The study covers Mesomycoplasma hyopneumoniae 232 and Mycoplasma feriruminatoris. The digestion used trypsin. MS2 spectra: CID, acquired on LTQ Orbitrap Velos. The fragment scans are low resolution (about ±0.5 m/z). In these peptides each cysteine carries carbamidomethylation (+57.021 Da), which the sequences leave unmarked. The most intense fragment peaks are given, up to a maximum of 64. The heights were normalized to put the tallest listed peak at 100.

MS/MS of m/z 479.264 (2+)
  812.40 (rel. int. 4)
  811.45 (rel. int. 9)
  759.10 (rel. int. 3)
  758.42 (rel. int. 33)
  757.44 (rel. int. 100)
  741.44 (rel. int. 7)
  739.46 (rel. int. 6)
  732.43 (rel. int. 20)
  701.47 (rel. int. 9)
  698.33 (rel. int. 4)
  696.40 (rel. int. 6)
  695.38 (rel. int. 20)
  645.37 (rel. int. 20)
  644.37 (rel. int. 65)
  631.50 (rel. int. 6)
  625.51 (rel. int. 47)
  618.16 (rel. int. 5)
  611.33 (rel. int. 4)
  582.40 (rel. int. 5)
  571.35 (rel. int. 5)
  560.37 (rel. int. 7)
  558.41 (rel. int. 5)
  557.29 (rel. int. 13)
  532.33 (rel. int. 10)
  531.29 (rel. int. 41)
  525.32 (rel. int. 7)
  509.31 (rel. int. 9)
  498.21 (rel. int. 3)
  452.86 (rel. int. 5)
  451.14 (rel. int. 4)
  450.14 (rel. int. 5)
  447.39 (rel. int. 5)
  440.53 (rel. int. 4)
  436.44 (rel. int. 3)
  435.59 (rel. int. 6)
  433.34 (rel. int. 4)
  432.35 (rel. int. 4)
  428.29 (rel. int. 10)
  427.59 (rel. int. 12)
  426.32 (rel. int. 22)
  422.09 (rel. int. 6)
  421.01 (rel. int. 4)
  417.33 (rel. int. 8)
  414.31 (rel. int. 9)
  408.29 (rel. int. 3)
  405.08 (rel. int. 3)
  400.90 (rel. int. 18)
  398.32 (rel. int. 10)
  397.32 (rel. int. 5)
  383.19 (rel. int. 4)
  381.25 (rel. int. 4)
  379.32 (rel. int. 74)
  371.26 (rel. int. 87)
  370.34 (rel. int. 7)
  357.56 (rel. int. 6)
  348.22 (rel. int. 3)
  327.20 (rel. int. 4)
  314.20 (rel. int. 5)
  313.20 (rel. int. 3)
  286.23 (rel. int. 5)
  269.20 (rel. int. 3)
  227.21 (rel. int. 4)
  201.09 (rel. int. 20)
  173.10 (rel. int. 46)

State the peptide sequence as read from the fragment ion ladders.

The precursor, m/z 479.264 with charge state 2+, has neutral mass 956.513 Da.

Reading from the C-terminal end, the y series starts at water plus a proton (19.018):
y ion 397.32: +378.30 = residues left unassigned
y ion 557.29: +159.97 = C(+57.02)
y ion 644.37: +87.08 = S
y ion 757.44: +113.07 = L/I
Whole peptide (MH+) minus the last y ion: 200.08 = tentatively A + E, or L/I + S, or T + V, order unknown

b ladder as read from the N-terminus, with a proton (1.007) as the base:
b2 201.09: +200.08 = tentatively A + E, or L/I + S, or T + V, order unknown
b3 314.20: +113.11 = L/I
b ion 698.33: +384.13 = residues left unassigned
b ion 811.45: +113.12 = L/I
The gap from the last b ion to the whole peptide (MH+, less water) is 128.06, which corresponds to K/Q

Across the two ladders, b 698.33 to the complement of y 397.32: 137.12 = H

These steps get as far as {200.08}LSCHL(K/Q), leaving the gaps open. L = Leu or Ile.

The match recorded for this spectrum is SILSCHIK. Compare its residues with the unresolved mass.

200.08 = SI (calculated 200.116)
Its calculated mass is 956.511 Da, and the precursor gives 956.513.

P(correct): 0.99
Interpreted peaks: [(397.32, "y3"), (557.29, "y4"), (644.37, "y5"), (757.44, "y6"), (201.09, "b2"), (314.20, "b3"), (698.33, "b6"), (811.45, "b7"), (739.46, "y6-H2O"), (383.19, "b4-H2O"), (173.10, "a2"), (286.23, "a3"), (379.32, "y6²⁺ or y3-H2O"), (558.41, "y4 M+1"), (645.37, "y5 M+1"), (758.42, "y6 M+1"), (812.40, "b7 M+1")]